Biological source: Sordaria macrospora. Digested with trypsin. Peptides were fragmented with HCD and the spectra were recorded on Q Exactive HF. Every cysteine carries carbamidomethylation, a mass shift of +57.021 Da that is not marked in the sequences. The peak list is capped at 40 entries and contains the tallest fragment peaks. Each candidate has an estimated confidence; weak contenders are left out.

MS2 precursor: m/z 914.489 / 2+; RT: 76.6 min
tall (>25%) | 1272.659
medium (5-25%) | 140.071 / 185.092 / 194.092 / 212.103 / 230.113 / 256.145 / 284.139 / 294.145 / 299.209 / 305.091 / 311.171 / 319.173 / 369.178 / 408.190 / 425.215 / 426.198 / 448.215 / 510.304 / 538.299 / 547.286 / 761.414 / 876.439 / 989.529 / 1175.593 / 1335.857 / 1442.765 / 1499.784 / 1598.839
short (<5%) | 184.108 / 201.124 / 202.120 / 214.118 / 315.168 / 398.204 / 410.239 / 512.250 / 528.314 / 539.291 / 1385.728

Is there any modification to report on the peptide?
Nope.

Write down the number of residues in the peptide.
17 residues long.

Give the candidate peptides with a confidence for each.
QTVGGLPWLDTLVEGSR - 99%

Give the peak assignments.
- 1272.659: y11
- 426.198: b5-NH3
- 761.414: y7
- 369.178: b4-NH3
- 1499.784: y14
- 876.439: y8
- 212.103: b2-H2O
- 989.529: y9
- 319.173: y3
- 538.299: b6-H2O
- 284.139: int PW
- 1175.593: y10
- 311.171: b3-H2O
- 230.113: b2
- 425.215: b5-H2O
- 510.304: int LPWL
- 1598.839: y15
- 256.145: int PW-CO
- 448.215: y4
- 1442.765: y13
- 547.286: y5
- 1385.728: y12
- 201.124: int TV
- 214.118: int VGG
- 512.250: int PWLD
- 202.120: a2
- 315.168: int TVGG

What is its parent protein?
CENP-V/GFA domain-containing protein (SMACR_02294, A0A8S8ZJ60), residues 163 to 179.